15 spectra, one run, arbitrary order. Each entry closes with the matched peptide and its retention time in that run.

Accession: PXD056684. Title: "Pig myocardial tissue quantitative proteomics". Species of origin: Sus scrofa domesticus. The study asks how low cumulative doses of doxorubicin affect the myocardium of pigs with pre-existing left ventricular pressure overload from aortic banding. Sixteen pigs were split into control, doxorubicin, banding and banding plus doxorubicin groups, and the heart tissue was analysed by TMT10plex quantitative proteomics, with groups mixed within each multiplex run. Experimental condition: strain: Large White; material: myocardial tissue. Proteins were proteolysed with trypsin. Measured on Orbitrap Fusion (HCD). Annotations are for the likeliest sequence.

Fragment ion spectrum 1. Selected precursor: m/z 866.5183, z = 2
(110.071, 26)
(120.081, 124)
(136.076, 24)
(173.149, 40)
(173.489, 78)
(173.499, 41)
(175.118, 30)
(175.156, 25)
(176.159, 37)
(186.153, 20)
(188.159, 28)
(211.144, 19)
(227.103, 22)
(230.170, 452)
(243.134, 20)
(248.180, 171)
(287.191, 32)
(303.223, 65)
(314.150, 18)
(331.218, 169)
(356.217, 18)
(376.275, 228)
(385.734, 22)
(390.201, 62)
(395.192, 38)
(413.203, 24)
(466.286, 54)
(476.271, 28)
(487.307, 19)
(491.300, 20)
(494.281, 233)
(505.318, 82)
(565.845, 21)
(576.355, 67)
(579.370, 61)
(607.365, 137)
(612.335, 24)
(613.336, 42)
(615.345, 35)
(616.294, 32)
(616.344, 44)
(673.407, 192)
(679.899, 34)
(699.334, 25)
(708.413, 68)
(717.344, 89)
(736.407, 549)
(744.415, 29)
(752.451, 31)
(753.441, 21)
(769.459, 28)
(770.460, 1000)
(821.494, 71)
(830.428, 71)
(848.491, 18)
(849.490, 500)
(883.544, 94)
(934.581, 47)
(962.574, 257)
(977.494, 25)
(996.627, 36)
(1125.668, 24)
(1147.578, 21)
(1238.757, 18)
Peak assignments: 136.076 -> immonium Y, 211.144 -> LP internal, 230.170 -> cleaved tag, 243.134 -> IE internal, 303.223 -> a1, 331.218 -> b1, 356.217 -> IEL internal, 376.275 -> y1, 385.734 -> y5++, 395.192 -> PPAE internal, 466.286 -> a2, 476.271 -> b2-H2O, 487.307 -> y2-H2O, 494.281 -> b2, 505.318 -> y2, 576.355 -> y3, 579.370 -> a3, 607.365 -> b3, 673.407 -> y4, 708.413 -> a4, 736.407 -> b4, 752.451 -> y5-H2O, 770.460 -> y5, 821.494 -> a5, 849.490 -> b5, 883.544 -> y6, 934.581 -> a6, 962.574 -> b6, 996.627 -> y7, 1125.668 -> y8, 1238.757 -> y9
Proposed peptide: [+229.1629]-TYIELLPPAEK[+229.1629] - firm, 99%
Elution time: 156.2 minutes

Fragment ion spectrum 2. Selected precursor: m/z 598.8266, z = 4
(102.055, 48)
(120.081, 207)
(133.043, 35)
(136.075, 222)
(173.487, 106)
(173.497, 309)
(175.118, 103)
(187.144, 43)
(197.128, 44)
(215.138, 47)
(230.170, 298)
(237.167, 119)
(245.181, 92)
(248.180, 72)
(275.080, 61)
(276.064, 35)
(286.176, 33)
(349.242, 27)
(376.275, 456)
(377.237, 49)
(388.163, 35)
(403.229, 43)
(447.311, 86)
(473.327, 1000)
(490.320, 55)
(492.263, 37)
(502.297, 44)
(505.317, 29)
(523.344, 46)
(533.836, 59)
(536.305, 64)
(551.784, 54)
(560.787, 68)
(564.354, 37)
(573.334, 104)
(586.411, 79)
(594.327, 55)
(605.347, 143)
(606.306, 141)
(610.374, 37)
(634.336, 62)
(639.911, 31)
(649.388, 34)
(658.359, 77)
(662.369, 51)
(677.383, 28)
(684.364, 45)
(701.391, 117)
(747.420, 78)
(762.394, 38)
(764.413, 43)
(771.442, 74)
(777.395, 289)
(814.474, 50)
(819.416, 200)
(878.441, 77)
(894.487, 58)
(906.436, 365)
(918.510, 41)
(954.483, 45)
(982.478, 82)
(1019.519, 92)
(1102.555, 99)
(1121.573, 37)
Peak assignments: 102.055 -> immonium E, 120.081 -> immonium F, 133.043 -> immonium C(cam), 187.144 -> LT-CO internal, 197.128 -> LT-H2O internal, 215.138 -> LT internal, 230.170 -> cleaved tag, 237.167 -> y2++, 275.080 -> C[+57.0215]N internal, 276.064 -> DC[+57.0215] internal, 286.176 -> TLA internal, 349.242 -> a1, 376.275 -> y1, 377.237 -> b1, 388.163 -> C[+57.0215]NL internal, 473.327 -> y2, 490.320 -> b2, 586.411 -> y3, 594.327 -> p-H2O++++, 605.347 -> b3, 662.369 -> b4, 777.395 -> b5, 878.441 -> a6, 906.436 -> b6, 1019.519 -> b7, 1102.555 -> b8-H2O
Proposed peptide: [+229.1629]-FLDGDELTLADC[+57.0215]NLLPK[+229.1629] - firm, 99%
Elution time: 251.1 minutes

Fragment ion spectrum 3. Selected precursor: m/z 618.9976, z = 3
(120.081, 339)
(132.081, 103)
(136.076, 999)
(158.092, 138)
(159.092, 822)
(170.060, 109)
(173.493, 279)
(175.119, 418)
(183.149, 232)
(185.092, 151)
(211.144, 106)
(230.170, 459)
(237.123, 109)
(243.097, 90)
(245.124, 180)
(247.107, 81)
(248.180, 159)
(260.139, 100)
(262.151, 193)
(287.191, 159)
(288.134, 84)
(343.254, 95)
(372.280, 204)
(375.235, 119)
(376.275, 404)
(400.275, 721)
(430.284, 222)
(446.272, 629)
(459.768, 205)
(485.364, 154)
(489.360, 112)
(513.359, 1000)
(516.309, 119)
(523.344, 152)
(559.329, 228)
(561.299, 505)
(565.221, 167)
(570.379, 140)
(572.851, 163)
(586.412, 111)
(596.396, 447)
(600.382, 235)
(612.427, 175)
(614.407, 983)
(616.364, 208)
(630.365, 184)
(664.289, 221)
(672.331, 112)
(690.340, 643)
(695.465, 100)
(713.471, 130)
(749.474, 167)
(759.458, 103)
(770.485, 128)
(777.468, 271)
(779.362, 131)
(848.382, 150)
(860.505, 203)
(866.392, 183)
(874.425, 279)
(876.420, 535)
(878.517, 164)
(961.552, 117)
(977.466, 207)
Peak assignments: 136.076 -> immonium Y, 158.092 -> y1-NH3, 159.092 -> immonium W, 175.119 -> y1, 230.170 -> cleaved tag, 245.124 -> y2-NH3, 260.139 -> TW-CO internal, 262.151 -> y2, 287.191 -> b1, 288.134 -> TW internal, 372.280 -> a2, 375.235 -> y3, 400.275 -> b2, 446.272 -> y4, 485.364 -> a3, 513.359 -> b3, 561.299 -> y5, 586.412 -> a4, 596.396 -> b4-H2O, 614.407 -> b4, 672.331 -> y6-H2O, 690.340 -> y6, 749.474 -> a5, 759.458 -> b5-H2O, 777.468 -> b5, 860.505 -> b6-H2O, 876.420 -> y7, 878.517 -> b6, 961.552 -> b7-H2O, 977.466 -> y8
Proposed peptide: [+229.1629]-GLLTYTTWEDALSR - firm, 99%
Elution time: 206.3 minutes

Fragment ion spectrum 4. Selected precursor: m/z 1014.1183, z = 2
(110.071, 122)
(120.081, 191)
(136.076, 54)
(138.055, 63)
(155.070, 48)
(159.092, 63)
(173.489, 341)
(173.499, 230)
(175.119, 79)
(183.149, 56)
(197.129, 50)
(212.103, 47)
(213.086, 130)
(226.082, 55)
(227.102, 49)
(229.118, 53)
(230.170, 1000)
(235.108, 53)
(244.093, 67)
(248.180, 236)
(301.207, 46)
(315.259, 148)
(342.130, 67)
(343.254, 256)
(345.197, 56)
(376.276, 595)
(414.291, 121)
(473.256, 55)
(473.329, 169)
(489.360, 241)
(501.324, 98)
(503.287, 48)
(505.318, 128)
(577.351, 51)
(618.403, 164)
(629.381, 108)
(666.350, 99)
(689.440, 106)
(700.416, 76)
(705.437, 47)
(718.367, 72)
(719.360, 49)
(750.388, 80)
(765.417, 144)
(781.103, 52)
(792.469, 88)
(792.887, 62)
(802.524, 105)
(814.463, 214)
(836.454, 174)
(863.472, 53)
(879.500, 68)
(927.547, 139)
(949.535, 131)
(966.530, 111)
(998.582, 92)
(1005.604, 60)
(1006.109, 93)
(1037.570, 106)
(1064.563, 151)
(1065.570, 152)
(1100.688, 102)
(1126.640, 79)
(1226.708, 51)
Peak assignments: 230.170 -> cleaved tag, 315.259 -> a1, 343.254 -> b1, 376.276 -> y1, 414.291 -> b2, 473.329 -> a3, 489.360 -> y2, 501.324 -> b3, 618.403 -> y3, 629.381 -> b4, 689.440 -> y4, 700.416 -> b5, 802.524 -> y5, 814.463 -> b6, 927.547 -> b7, 998.582 -> b8, 1005.604 -> p-NH3++, 1006.109 -> p-NH3++ isotope, 1100.688 -> y8, 1126.640 -> b9
Proposed peptide: [+229.1629]-LASQANIAQVLAELK[+229.1629] - firm, 99%
Elution time: 242.3 minutes

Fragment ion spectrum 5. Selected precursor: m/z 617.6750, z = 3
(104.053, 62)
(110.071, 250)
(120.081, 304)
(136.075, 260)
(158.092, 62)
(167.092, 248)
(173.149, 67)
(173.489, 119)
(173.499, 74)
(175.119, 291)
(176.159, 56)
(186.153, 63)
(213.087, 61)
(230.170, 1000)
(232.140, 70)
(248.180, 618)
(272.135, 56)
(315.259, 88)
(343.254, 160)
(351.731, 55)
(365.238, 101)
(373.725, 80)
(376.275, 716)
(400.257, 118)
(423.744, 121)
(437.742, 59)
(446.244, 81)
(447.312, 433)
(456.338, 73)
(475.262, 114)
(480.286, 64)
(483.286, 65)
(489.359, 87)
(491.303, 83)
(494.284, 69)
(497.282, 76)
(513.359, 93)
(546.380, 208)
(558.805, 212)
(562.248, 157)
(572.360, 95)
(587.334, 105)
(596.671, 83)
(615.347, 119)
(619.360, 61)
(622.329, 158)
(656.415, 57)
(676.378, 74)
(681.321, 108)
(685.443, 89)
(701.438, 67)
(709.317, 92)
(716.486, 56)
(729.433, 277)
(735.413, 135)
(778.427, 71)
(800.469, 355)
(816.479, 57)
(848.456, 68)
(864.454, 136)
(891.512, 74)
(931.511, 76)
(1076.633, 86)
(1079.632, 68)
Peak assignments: 120.081 -> immonium F, 158.092 -> y1-NH3, 175.119 -> y1, 230.170 -> cleaved tag, 272.135 -> y2-NH3, 437.742 -> b5++, 475.262 -> y4, 483.286 -> b2-NH3, 494.284 -> b6++, 558.805 -> b7++, 615.347 -> b8++, 622.329 -> y5, 735.413 -> y6, 864.454 -> y7
Proposed peptide: [+229.1629]-RNLC[+57.0215]TLELFSVNR - firm, 99%
Probable co-eluting peptide: [+229.1629]-SEIGIAMGSGTAVAK[+229.1629] (3+, m/z 617.35): 376.275 -> y1, 446.244 -> b2, 447.312 -> y2, 546.380 -> y3, 729.433 -> b5, 800.469 -> b6, 931.511 -> b7
Elution time: 107.6 minutes

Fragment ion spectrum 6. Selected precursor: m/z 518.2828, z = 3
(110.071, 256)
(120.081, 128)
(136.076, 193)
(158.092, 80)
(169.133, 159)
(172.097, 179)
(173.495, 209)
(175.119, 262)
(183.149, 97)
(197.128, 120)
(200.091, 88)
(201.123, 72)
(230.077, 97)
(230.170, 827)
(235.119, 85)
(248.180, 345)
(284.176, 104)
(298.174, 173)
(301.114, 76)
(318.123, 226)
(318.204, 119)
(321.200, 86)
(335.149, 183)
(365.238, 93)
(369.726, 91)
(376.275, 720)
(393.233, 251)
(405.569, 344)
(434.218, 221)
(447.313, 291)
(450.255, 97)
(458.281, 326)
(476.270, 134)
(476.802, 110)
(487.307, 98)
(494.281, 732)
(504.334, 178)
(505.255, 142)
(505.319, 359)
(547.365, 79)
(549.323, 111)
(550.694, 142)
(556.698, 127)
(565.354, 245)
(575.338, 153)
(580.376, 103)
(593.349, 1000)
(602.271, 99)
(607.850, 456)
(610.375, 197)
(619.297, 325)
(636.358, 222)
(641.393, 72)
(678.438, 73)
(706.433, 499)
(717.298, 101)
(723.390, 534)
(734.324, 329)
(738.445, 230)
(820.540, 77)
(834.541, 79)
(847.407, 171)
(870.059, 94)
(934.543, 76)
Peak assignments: 136.076 -> immonium Y, 158.092 -> y1-NH3, 175.119 -> y1, 230.170 -> cleaved tag, 301.114 -> DNA internal, 318.123 -> y2-NH3, 335.149 -> y2, 365.238 -> a1, 393.233 -> b1, 434.218 -> y3, 476.270 -> b2-H2O, 494.281 -> b2, 505.255 -> y4, 565.354 -> a3, 575.338 -> b3-H2O, 593.349 -> b3, 602.271 -> y5-NH3, 619.297 -> y5, 678.438 -> a4, 706.433 -> b4, 717.298 -> y6-NH3, 734.324 -> y6, 847.407 -> y7, 934.543 -> b6
Proposed peptide: [+229.1629]-YTVILDNAVC[+57.0215]R - firm, 99%
Elution time: 115.8 minutes

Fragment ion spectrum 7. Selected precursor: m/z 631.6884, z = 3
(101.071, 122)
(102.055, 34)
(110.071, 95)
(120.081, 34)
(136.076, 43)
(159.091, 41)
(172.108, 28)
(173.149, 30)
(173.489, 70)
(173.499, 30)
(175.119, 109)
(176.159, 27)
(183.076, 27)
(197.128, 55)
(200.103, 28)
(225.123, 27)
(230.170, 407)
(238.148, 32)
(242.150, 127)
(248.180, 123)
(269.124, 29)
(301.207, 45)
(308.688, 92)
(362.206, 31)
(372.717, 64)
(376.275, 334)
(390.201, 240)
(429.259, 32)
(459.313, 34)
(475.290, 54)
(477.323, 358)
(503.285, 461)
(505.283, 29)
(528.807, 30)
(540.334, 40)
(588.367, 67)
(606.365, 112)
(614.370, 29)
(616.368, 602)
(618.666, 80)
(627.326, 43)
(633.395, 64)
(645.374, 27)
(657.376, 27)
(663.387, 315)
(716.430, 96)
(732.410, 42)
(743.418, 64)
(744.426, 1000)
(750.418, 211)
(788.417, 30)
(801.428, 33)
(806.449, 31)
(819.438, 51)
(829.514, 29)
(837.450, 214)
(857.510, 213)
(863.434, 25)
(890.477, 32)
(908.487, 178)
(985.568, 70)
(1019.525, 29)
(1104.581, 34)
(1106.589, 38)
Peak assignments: 101.071 -> immonium Q, 102.055 -> immonium E, 172.108 -> QA-CO internal, 200.103 -> QA internal, 230.170 -> cleaved tag, 242.150 -> LQ internal, 362.206 -> a1, 376.275 -> y1, 390.201 -> b1, 459.313 -> y2-H2O, 475.290 -> a2, 477.323 -> y2, 503.285 -> b2, 606.365 -> y3, 616.368 -> b3, 645.374 -> y4-H2O, 663.387 -> y4, 716.430 -> a4, 732.410 -> y5-H2O, 744.426 -> b4, 750.418 -> y5, 819.438 -> y6-H2O, 829.514 -> a5, 837.450 -> y6, 857.510 -> b5, 890.477 -> y7-H2O, 908.487 -> y7, 985.568 -> b6, 1019.525 -> y8-NH3
Proposed peptide: [+229.1629]-C[+57.0215]LLQIQASSGETK[+229.1629] - firm, 99%
Elution time: 97.2 minutes

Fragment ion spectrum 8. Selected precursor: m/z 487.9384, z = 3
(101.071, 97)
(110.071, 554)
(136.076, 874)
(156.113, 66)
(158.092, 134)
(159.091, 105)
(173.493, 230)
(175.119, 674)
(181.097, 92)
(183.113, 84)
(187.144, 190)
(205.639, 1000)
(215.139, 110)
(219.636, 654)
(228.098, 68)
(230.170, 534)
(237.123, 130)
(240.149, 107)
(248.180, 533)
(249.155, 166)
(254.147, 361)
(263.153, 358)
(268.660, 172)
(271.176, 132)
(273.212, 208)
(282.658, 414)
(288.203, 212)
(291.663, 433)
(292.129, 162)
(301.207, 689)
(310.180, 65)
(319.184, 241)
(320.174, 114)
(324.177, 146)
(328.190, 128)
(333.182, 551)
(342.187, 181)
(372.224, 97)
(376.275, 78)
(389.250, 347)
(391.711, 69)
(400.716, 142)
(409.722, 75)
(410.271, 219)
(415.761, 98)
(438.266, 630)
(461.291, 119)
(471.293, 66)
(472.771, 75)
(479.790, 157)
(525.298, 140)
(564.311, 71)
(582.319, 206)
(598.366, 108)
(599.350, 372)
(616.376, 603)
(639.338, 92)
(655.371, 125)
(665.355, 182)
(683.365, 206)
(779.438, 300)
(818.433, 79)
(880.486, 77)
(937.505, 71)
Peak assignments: 101.071 -> immonium Q, 110.071 -> immonium H, 136.076 -> immonium Y, 158.092 -> y1-NH3, 175.119 -> y1, 187.144 -> TL-CO internal, 215.139 -> TL internal, 219.636 -> b2++, 230.170 -> cleaved tag, 254.147 -> b3-H2O++, 263.153 -> b3++, 271.176 -> y2-NH3, 273.212 -> a1, 282.658 -> b4-H2O++, 288.203 -> y2, 291.663 -> b4++, 292.129 -> YQ internal, 301.207 -> b1, 333.182 -> b5-H2O++, 342.187 -> b5++, 372.224 -> y3-NH3, 389.250 -> y3, 410.271 -> a2, 438.266 -> b2, 471.293 -> y4-NH3, 525.298 -> b3, 564.311 -> b4-H2O, 582.319 -> b4, 598.366 -> y5-H2O, 599.350 -> y5-NH3, 616.376 -> y5, 655.371 -> a5, 665.355 -> b5-H2O, 683.365 -> b5, 779.438 -> y6, 880.486 -> y7, 937.505 -> y8
Proposed peptide: [+229.1629]-AHSGTYQVTLR - firm, 99%
Elution time: 24.4 minutes

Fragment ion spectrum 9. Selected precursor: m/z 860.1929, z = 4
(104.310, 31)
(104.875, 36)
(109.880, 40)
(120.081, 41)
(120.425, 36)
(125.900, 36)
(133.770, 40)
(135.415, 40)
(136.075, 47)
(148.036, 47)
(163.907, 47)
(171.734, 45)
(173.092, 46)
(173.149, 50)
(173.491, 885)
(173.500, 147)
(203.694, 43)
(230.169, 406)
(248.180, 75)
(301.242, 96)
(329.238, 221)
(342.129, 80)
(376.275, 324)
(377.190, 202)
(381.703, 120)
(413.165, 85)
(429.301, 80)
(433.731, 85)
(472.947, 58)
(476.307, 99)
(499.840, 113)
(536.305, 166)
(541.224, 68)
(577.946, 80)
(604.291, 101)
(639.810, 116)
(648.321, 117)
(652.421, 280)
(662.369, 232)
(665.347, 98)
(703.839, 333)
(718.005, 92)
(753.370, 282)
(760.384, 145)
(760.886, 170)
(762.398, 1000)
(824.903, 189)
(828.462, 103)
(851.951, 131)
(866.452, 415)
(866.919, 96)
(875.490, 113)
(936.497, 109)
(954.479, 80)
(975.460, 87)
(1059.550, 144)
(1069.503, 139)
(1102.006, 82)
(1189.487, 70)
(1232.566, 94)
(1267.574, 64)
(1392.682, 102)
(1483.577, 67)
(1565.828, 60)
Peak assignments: 173.092 -> TA internal, 230.169 -> cleaved tag, 342.129 -> PED internal, 376.275 -> y1, 377.190 -> b5++, 381.703 -> y4++, 413.165 -> PEDA internal, 433.731 -> b6++, 536.305 -> y2, 541.224 -> PEDAQ internal, 604.291 -> b9++, 639.810 -> b10++, 648.321 -> y3-NH3, 665.347 -> y3, 703.839 -> b11++, 753.370 -> b5, 760.384 -> b12++, 760.886 -> b12++ isotope, 762.398 -> y4, 824.903 -> b13++, 866.452 -> b6, 866.919 -> b14-NH3++, 875.490 -> y5, 975.460 -> b16++
Proposed peptide: [+229.1629]-DGVHDIPEDAQLETAENSSVIIIPEC[+57.0215]K[+229.1629] - firm, 99%
Probable co-eluting peptide: [+229.1629]-VFADYEDYIK[+229.1629] (2+, m/z 860.96): 476.307 -> b2, 652.421 -> y3, 662.369 -> b4, 954.479 -> b6, 1059.550 -> y6, 1069.503 -> b7, 1232.566 -> b8, 1392.682 -> y9
Elution time: 172.5 minutes

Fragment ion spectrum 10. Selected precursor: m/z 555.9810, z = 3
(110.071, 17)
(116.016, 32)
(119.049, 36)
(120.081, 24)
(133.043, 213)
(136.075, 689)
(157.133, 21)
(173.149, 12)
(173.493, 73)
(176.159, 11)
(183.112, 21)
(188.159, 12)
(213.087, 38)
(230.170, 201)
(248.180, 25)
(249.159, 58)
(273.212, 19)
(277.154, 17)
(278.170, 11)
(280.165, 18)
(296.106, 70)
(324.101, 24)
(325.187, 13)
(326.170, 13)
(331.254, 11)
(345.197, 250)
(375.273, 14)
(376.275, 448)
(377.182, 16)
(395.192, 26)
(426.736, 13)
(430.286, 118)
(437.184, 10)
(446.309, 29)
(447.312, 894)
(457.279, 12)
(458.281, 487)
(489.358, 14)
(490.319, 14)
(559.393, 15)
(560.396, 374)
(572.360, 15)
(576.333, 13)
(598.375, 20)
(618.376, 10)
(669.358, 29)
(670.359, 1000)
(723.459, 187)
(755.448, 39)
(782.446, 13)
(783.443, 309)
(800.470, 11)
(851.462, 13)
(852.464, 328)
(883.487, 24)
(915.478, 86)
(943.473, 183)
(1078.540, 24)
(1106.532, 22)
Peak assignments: 133.043 -> immonium C(cam), 136.075 -> immonium Y, 213.087 -> PD internal, 230.170 -> cleaved tag, 249.159 -> YL-CO internal, 277.154 -> YL internal, 296.106 -> C[+57.0215]Y-CO internal, 324.101 -> C[+57.0215]Y internal, 326.170 -> IPD internal, 345.197 -> b1, 376.275 -> y1, 430.286 -> a2, 437.184 -> LC[+57.0215]Y internal, 447.312 -> y2, 458.281 -> b2, 560.396 -> y3, 670.359 -> b4, 723.459 -> y4, 755.448 -> a5, 783.443 -> b5, 883.487 -> y5, 915.478 -> a6, 943.473 -> b6, 1078.540 -> a7, 1106.532 -> b7
Proposed peptide: [+229.1629]-DIPDLC[+57.0215]YLAK[+229.1629] - firm, 99%
Elution time: 168.5 minutes

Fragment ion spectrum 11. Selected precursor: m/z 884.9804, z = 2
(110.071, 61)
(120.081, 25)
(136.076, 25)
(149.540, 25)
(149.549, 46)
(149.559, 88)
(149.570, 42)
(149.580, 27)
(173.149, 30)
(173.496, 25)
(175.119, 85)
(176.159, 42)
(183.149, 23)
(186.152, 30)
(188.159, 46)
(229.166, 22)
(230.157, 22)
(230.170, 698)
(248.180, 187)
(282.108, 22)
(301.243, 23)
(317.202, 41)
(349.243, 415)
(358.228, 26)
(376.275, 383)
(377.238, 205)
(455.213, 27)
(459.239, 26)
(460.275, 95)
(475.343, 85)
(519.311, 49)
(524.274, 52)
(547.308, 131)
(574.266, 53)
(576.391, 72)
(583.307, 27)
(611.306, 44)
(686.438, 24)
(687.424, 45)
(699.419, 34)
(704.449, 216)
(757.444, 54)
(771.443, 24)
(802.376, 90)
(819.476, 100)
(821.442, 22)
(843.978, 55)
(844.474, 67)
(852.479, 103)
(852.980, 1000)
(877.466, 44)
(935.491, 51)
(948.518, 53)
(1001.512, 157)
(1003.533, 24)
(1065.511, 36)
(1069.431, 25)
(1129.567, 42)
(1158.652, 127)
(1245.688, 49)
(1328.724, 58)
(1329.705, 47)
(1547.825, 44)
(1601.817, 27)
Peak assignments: 120.081 -> immonium F, 230.170 -> cleaved tag, 349.243 -> a1, 376.275 -> y1, 377.238 -> b1, 455.213 -> PLED internal, 460.275 -> b2-CH4SO, 475.343 -> y2, 524.274 -> b2, 547.308 -> b3-CH4SO, 576.391 -> y3, 583.307 -> a3, 611.306 -> b3, 686.438 -> y4-H2O, 687.424 -> y4-NH3, 704.449 -> y4, 757.444 -> b5-CH4SO, 819.476 -> y5, 821.442 -> b5, 852.980 -> p-CH4SO++, 948.518 -> y6, 1001.512 -> b7-CH4SO, 1065.511 -> b7, 1129.567 -> b8-CH4SO, 1158.652 -> y8, 1245.688 -> y9, 1328.724 -> y10-CH4SO
Proposed peptide: [+229.1629]-FM[+15.9949]SPLEDQTVK[+229.1629] - firm, 99%
Elution time: 103.9 minutes

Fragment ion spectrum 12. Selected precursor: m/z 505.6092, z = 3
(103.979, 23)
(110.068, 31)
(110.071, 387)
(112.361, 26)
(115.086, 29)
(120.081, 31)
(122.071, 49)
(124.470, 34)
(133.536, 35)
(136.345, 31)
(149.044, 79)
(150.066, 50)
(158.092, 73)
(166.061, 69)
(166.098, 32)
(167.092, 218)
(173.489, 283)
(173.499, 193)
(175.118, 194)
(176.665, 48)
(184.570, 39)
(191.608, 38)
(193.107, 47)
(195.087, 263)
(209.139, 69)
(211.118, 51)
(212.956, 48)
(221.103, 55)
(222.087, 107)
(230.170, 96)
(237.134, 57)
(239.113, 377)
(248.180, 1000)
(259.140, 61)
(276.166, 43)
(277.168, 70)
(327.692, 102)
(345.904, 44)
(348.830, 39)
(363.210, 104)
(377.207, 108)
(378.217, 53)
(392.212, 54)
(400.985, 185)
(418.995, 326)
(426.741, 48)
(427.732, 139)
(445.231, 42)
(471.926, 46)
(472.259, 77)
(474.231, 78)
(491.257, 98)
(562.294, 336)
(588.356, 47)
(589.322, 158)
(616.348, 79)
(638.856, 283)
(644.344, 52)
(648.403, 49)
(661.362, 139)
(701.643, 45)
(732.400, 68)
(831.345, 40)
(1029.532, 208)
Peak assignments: 110.071 -> immonium H, 158.092 -> y1-NH3, 175.118 -> y1, 230.170 -> cleaved tag, 259.140 -> y2-NH3, 276.166 -> y2, 327.692 -> b4++, 392.212 -> b5++, 427.732 -> b6++, 474.231 -> y4-NH3, 491.257 -> y4, 562.294 -> y5, 661.362 -> y6, 732.400 -> y7, 1029.532 -> y10-H2O
Proposed peptide: [+229.1629]-THVSEAVAQSTR - firm, 99%
Elution time: 13.9 minutes

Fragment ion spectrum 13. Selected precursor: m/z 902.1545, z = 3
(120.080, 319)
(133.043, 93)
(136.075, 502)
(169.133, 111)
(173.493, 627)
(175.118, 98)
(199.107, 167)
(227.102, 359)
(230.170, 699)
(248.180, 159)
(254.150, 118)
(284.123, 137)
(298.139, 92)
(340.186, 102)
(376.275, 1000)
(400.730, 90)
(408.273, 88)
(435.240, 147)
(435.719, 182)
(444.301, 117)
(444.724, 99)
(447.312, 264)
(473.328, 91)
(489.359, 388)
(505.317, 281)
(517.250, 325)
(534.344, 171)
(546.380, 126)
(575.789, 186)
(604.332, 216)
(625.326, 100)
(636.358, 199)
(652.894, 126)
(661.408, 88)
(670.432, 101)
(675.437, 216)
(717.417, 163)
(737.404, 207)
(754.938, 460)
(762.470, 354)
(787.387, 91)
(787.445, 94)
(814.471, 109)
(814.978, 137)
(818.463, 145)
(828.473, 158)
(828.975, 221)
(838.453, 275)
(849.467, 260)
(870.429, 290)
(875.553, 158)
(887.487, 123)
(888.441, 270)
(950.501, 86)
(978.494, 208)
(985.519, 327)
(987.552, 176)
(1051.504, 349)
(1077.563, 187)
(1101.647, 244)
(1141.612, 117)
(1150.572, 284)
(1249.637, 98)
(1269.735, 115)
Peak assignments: 133.043 -> immonium C(cam), 230.170 -> cleaved tag, 284.123 -> DPA internal, 298.139 -> APE internal, 340.186 -> PEI internal, 376.275 -> y1, 444.301 -> b2, 489.359 -> y2, 604.332 -> b3, 675.437 -> y3, 717.417 -> b4, 762.470 -> y4, 818.463 -> b5, 875.553 -> y5, 950.501 -> a6, 978.494 -> b6, 985.519 -> y16-H2O++, 1077.563 -> b7, 1101.647 -> y7, 1269.735 -> y9
Proposed peptide: [+229.1629]-TLC[+57.0215]LTC[+57.0215]VVSGDPAPEISWLK[+229.1629] - firm, 99%
Probable co-eluting peptide: [+229.1629]-WGDAGATYVVESTGVFTTMEK[+229.1629] (3+, m/z 903.13): 505.317 -> y2, 636.358 -> y3, 737.404 -> y4, 787.387 -> b6, 838.453 -> y5, 888.441 -> b7, 1051.504 -> b8, 1141.612 -> y8, 1150.572 -> b9, 1249.637 -> b10
Elution time: 255.9 minutes

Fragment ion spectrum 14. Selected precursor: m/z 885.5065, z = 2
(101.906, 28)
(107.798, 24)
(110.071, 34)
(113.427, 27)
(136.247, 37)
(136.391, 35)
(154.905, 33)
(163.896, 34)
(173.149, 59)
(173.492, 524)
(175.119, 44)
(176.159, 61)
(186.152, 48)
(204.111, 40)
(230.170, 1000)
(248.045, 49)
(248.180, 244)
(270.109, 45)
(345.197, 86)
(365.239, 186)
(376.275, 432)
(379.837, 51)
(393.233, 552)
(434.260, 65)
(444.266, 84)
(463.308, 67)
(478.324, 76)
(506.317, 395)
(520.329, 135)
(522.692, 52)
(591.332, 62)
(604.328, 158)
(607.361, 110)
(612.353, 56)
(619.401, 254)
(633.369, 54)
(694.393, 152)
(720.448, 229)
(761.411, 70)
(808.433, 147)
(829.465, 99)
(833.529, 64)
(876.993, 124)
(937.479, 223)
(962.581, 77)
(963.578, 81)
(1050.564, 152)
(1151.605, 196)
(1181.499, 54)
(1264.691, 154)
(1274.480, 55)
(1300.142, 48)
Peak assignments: 230.170 -> cleaved tag, 365.239 -> a1, 376.275 -> y1, 393.233 -> b1, 463.308 -> y2, 478.324 -> a2, 506.317 -> b2, 520.329 -> y3, 607.361 -> y4, 619.401 -> b3, 694.393 -> y5, 720.448 -> b4, 808.433 -> y6, 833.529 -> b5, 876.993 -> p-NH3++, 937.479 -> y7, 962.581 -> b6, 963.578 -> b6 isotope, 1050.564 -> y8, 1151.605 -> y9, 1264.691 -> y10
Proposed peptide: [+229.1629]-YILTIENSSGSK[+229.1629] - firm, 99%
Elution time: 111.9 minutes

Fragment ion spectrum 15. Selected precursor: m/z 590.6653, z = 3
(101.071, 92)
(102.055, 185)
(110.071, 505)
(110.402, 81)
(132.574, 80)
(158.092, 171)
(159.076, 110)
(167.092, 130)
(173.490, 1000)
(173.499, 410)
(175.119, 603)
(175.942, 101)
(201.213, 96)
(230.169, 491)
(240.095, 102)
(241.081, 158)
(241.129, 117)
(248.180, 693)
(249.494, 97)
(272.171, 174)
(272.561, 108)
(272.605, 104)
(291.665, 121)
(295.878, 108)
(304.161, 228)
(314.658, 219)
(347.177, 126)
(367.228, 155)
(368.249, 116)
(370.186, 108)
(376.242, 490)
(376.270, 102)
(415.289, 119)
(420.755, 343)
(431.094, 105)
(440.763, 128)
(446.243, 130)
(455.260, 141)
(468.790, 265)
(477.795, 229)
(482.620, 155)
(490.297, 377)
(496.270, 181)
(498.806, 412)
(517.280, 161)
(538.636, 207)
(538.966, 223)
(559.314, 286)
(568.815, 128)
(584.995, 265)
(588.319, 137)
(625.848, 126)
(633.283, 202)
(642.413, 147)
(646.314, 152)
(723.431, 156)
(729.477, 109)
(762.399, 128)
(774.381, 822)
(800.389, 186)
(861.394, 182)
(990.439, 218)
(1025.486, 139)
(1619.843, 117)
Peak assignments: 102.055 -> immonium E, 158.092 -> y1-NH3, 175.119 -> y1, 230.169 -> cleaved tag, 272.171 -> y2, 446.243 -> b2, 490.297 -> y8-NH3++, 498.806 -> y8++, 517.280 -> b3, 584.995 -> p-NH3+++, 588.319 -> b4, 774.381 -> b6
Proposed peptide: [+229.1629]-ESAAADTRPTIRPR - firm, 99%
Elution time: 15.7 minutes